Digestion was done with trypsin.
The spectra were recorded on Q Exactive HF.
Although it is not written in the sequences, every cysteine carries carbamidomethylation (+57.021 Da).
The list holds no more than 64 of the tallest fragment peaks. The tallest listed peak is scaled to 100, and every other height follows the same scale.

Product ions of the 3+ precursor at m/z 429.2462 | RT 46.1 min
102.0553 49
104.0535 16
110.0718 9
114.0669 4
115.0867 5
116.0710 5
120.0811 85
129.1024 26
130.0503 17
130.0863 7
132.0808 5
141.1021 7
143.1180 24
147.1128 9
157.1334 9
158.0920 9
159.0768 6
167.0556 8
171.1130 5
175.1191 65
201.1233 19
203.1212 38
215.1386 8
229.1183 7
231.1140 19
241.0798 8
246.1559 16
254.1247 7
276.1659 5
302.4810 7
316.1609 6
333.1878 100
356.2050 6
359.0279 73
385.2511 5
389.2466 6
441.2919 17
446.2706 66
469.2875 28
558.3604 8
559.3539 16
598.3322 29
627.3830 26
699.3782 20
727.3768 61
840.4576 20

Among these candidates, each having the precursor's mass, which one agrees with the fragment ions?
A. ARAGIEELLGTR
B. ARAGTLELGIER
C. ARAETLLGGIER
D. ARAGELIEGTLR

Answer: A, ARAGIEELLGTR. b and y ion matches: 10 for A, 3 for B, 1 for C and 6 for D.

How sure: 99%
Matched peaks: 102.0553 [immonium E], 143.1180 [GI-CO internal], 158.0920 [y1-NH3+], 159.0768 [GT internal], 171.1130 [GI internal], 175.1191 [y1+], 276.1659 [y2+], 316.1609 [y3-NH3+], 333.1878 [y3+], 356.2050 [b4+], 441.2919 [a5+], 446.2706 [y4+], 469.2875 [b5+], 559.3539 [y5+], 598.3322 [b6+], 699.3782 [a7+], 727.3768 [b7+], 840.4576 [b8+]